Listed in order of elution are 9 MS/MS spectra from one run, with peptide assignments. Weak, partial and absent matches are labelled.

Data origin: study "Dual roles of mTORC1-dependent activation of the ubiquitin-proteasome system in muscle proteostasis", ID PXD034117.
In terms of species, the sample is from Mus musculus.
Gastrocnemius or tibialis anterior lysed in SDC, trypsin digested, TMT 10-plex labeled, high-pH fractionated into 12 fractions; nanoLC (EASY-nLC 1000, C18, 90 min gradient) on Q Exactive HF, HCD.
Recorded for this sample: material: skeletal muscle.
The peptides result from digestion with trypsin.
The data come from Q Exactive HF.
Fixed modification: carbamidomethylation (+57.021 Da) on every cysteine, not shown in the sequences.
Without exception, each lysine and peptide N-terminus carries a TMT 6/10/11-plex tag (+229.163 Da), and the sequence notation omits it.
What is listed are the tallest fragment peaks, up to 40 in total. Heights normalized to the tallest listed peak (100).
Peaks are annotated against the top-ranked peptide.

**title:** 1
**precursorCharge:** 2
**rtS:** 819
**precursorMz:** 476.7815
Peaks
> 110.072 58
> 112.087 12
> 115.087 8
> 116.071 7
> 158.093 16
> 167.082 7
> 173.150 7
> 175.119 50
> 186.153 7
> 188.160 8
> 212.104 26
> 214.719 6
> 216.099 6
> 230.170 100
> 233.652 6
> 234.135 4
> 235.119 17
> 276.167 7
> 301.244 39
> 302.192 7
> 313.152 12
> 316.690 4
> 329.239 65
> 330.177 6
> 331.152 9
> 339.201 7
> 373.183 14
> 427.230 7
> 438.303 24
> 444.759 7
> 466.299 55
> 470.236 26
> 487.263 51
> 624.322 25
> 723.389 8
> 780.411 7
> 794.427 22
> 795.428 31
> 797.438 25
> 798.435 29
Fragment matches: no assignments
Best candidate: no confident match
Neutral mass: 951.548 Da

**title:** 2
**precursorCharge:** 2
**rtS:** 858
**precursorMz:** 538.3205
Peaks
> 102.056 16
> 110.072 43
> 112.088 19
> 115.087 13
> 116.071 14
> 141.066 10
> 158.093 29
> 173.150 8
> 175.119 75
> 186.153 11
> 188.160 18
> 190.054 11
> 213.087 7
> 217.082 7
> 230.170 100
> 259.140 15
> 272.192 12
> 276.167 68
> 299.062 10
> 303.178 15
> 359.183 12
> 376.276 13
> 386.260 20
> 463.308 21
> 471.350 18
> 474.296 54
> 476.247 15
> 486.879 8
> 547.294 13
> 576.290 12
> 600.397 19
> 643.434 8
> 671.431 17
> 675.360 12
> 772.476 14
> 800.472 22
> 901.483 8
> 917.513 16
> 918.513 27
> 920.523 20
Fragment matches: no assignments
Best candidate: no peptide assigned
Neutral mass: 1074.626 Da

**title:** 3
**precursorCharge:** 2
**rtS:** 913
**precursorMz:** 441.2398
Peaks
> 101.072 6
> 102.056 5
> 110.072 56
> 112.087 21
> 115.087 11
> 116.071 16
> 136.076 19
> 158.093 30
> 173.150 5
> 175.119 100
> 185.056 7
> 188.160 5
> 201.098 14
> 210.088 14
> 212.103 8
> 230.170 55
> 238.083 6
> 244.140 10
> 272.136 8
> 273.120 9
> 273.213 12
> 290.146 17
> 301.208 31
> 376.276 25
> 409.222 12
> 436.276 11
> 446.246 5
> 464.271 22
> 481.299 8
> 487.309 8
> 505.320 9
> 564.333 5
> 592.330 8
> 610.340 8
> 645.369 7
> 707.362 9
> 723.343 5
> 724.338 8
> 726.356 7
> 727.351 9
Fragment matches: no assignments
Best candidate: no reliable match
Neutral mass: 880.465 Da

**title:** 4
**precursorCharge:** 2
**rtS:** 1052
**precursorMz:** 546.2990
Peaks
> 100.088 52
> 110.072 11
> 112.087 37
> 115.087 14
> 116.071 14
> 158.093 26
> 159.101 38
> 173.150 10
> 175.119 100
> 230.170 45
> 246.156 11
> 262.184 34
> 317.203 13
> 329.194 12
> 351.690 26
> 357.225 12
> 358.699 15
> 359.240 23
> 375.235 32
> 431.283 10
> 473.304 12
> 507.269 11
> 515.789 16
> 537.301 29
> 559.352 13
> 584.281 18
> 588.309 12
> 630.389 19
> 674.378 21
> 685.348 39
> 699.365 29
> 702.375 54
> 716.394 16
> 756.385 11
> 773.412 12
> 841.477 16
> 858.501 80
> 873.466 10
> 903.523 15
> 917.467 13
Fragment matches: no assignments
Best candidate: no reliable match
Neutral mass: 1090.583 Da

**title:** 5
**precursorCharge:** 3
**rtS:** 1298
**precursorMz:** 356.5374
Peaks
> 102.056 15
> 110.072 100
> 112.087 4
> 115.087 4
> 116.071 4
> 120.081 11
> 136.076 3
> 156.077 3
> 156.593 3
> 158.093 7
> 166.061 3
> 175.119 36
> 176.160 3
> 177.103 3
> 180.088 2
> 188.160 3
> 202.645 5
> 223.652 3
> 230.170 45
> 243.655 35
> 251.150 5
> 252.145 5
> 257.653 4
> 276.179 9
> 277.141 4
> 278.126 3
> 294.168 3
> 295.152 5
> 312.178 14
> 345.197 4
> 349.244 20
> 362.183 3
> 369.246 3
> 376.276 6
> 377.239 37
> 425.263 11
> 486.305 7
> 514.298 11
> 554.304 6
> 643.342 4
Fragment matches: no assignments
Best candidate: no peptide assigned
Neutral mass: 1066.590 Da

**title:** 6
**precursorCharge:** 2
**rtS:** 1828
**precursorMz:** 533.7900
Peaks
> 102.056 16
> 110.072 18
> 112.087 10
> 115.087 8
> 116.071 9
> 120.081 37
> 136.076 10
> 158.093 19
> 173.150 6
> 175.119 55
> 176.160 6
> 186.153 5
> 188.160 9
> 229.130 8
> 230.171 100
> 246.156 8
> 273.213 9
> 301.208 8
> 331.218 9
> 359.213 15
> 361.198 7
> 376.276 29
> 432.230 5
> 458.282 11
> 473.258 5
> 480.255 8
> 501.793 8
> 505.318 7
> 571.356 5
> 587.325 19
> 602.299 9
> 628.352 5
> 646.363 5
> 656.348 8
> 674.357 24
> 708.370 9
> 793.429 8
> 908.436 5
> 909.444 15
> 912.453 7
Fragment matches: 175.119 is y(1), 246.156 is y(2), 480.255 is y(4), 708.370 is y(6), 359.213 is b(1), 458.282 is b(2), 587.325 is b(3), 674.357 is b(4), 158.093 is y(1)-NH3, 229.130 is y(2)-NH3, 656.348 is b(4)-H2O, 331.218 is a(1), 646.363 is a(4), 102.056 is immonium E, 112.087 is immonium R-NH3, 120.081 is immonium F, 230.171 is tag ion
Best candidate: EVESFAR
Match confidence: probable
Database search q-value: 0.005
Protein's organism: Mus musculus
Neutral mass: 1065.565 Da

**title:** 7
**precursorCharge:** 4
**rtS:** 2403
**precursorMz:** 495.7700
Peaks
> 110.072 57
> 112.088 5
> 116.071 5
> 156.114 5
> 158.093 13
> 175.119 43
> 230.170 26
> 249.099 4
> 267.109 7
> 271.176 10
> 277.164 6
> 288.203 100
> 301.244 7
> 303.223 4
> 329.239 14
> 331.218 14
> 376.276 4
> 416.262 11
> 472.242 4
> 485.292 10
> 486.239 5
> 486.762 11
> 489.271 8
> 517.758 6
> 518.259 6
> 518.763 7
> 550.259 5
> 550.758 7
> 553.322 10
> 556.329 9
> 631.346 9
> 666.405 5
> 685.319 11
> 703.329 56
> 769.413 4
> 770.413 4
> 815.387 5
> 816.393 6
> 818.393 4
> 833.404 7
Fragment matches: no assignments
Best candidate: no reliable match
Neutral mass: 1979.051 Da
Some peaks fit a peptide that may have been co-isolated: TPGAM[Oxidation]EHELVLHQLR [z=4] - 175.119 is y(1), 288.203 is y(2), 416.262 is y(3), 485.292 is b(3), 553.322 is y(4), 556.329 is b(4), 666.405 is y(5)

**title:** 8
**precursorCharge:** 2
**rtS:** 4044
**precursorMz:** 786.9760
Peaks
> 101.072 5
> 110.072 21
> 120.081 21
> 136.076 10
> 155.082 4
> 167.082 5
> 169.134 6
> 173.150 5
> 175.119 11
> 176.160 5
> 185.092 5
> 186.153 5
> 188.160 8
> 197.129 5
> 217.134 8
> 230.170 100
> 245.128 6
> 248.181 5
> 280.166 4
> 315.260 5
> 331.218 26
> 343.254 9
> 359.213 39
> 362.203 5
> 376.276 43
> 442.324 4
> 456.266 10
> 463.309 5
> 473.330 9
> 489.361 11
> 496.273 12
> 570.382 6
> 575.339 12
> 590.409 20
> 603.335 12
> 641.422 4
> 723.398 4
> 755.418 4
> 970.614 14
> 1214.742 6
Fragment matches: no assignments
Best candidate: no confident match
Neutral mass: 1571.937 Da

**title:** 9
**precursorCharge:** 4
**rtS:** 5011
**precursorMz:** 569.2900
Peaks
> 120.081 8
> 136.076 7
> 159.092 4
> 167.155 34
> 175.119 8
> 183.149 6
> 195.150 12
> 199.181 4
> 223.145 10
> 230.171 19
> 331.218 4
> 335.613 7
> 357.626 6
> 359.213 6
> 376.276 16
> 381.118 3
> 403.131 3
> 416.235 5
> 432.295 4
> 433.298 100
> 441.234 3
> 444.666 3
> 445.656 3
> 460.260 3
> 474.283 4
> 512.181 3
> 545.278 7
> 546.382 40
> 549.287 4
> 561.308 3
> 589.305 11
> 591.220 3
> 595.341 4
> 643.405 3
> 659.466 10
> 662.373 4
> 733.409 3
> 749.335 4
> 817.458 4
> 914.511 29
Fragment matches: no assignments
Best candidate: unassigned
Neutral mass: 2273.131 Da